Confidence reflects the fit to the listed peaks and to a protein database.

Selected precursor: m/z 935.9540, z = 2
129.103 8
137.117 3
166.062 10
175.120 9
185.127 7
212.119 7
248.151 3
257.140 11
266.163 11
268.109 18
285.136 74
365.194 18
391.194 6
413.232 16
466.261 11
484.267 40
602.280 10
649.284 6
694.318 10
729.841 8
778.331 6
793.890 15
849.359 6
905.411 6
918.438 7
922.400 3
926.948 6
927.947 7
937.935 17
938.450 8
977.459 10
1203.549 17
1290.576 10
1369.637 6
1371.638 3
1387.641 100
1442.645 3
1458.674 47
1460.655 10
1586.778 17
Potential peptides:
1. FHKAPSPEKAEEESER (confidence 99%)
Mods: none
Molecular formula: C80H123N23O29
Calculated mass: 1869.8857 Da
Precursor error: +4.1 ppm
Bonds covered: 11 of 15
Taxon: Homo sapiens
Observed mass: 1869.893 Da
Order not shown by the fragments: F1-H2, P7-E8, S14-E15
Assignments: 175.120 = y(1), 257.140 = a(2), 266.163 = internal-HK, 285.136 = b(2), 391.194 = y(3), 413.232 = b(3), 466.261 = b(4)-H2O, 484.267 = b(4), 602.280 = y(10)++, 649.284 = y(5), 694.318 = y(12)++, 729.841 = y(13)++, 778.331 = y(6), 793.890 = y(14)++, 849.359 = y(7), 926.948 = parent-H2O++, 977.459 = y(8), 1203.549 = y(10), 1290.576 = y(11), 1369.637 = y(12)-H2O, 1387.641 = y(12), 1458.674 = y(13), 1586.778 = y(14)

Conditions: The sample originates from Homo sapiens. Sample conditions: material: cultured colon cancer cells; method: Q Exactive LC-MS/MS. The peptide ions were fragmented by HCD.